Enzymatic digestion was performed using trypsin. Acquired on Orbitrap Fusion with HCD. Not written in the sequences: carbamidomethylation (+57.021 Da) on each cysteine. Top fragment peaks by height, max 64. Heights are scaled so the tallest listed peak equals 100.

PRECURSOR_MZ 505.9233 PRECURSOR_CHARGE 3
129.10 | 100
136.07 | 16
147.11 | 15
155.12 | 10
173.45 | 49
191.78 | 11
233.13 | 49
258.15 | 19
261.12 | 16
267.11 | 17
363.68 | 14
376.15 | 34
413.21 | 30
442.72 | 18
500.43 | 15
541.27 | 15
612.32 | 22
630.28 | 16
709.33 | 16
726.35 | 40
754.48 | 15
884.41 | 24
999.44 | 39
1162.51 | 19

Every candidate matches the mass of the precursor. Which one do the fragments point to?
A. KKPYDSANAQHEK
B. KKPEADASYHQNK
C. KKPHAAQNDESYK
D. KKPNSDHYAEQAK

The answer is A, KKPYDSANAQHEK. Matched b and y ions: 12 for A, 4 for B, 4 for C and 4 for D.

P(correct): 99%
Assigned peaks:
ion	m/z
y1	147.11
y3	413.21
y4	541.27
y5	612.32
y6	726.35
y6^2+	363.68
y8	884.41
y8^2+	442.72
y9	999.44
y10	1162.51
y11^2+	630.28
b2^2+	129.10
y2-18	258.15
y6-17	709.33
int. PY-28	233.13
int. PY	261.12
int. HE	267.11
int. PYD	376.15
imm(Y)	136.07